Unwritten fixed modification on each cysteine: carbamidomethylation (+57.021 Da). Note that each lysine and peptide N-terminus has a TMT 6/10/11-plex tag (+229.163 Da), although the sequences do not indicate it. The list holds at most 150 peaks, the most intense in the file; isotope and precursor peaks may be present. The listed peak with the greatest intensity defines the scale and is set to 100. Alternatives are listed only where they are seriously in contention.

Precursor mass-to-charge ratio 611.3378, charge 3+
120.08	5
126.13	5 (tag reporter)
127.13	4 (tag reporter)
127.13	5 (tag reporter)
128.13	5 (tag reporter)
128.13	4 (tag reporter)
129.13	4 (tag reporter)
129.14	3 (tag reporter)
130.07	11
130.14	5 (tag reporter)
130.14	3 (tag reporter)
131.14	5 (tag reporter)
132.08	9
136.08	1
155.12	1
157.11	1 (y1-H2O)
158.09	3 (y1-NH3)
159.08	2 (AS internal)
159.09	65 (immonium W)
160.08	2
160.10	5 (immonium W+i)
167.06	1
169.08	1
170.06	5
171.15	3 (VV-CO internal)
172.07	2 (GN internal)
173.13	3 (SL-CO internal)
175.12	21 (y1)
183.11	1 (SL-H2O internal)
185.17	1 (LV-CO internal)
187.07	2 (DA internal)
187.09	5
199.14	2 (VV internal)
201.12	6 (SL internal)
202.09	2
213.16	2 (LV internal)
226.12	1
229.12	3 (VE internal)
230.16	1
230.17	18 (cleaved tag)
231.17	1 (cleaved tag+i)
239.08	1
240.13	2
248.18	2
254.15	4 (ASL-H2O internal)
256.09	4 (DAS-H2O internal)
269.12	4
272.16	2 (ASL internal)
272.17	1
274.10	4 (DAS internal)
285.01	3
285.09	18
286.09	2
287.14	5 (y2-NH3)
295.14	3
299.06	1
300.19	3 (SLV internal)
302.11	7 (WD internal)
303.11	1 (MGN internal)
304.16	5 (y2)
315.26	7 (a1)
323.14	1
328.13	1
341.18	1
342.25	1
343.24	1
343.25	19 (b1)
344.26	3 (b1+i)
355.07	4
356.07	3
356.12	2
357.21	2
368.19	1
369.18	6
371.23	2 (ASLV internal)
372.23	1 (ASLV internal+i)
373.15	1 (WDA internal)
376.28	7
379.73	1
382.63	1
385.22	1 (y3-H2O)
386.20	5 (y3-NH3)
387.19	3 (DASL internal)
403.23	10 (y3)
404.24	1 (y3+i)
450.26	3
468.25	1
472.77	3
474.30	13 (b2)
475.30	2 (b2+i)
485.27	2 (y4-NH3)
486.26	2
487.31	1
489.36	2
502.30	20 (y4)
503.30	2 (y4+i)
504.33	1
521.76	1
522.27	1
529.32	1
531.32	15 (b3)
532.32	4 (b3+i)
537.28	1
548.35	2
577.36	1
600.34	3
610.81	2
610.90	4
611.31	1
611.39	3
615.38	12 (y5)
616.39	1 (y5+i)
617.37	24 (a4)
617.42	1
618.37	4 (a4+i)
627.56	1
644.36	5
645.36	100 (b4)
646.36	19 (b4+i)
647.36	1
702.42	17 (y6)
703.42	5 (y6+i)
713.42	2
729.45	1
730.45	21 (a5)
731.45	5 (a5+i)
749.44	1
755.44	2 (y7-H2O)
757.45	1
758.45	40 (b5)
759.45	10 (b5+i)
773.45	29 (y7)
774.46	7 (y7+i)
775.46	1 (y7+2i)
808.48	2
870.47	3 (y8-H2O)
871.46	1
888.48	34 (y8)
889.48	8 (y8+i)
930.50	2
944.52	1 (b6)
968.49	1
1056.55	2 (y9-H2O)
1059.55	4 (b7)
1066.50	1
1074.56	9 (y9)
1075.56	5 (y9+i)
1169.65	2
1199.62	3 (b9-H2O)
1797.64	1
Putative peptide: IMGNIWDASLVVER - 0.99
Modifications: only the fixed ones | Molecular formula: C79[13C]4H135N20[15N]O23S | Monoisotopic mass: 1830.9865 Da | Mass error: +2.8 ppm | Matched intensity: 81% | Bonds covered: 13 of 13 | Precursor neutral mass: 1830.992 Da

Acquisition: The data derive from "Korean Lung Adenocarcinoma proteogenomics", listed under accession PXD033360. Origin (species): Homo sapiens. Experimental condition: material: lung tissue; clinical group: never-smoker lung adenocarcinoma without EGFR or ALK alteration; extract: tryptic peptides, high-pH reversed-phase fraction, global proteome; fraction: 15. Protein digestion was performed with trypsin. Fragmentation was carried out by HCD, with Q Exactive as the instrument.